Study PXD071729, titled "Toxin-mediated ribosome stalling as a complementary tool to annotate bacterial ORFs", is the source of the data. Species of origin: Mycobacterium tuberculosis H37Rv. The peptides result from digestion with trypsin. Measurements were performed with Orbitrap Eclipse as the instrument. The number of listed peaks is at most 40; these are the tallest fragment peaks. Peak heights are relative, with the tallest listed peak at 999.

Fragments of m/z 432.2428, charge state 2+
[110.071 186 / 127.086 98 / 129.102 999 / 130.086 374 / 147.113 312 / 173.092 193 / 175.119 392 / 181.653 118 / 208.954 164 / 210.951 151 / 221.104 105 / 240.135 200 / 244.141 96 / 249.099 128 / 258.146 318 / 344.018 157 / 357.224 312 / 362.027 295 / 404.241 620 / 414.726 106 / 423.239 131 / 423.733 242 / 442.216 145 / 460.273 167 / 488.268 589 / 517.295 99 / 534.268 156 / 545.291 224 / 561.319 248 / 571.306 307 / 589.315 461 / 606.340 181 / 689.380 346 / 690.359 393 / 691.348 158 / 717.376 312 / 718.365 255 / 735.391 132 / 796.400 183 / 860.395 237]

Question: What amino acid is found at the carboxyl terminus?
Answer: K (lysine).

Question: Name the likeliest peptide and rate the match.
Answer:
1. RSLMTQK (99%)

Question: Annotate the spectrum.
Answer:
129.10 y1-H2O
488.27 b4
589.32 b5
690.36 y6-NH3
130.09 y1-NH3
689.38 a6
258.15 y2-NH3
357.22 b3
147.11 y1
717.38 b6
571.31 b5-H2O
561.32 a5
423.73 p-NH3²⁺
460.27 a4
423.24 p-H2O²⁺
244.14 b2

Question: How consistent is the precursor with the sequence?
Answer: Theoretical m/z = 432.2420, thus error = +1.8 ppm.

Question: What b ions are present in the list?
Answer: b2, b3, b4, b5 and b6.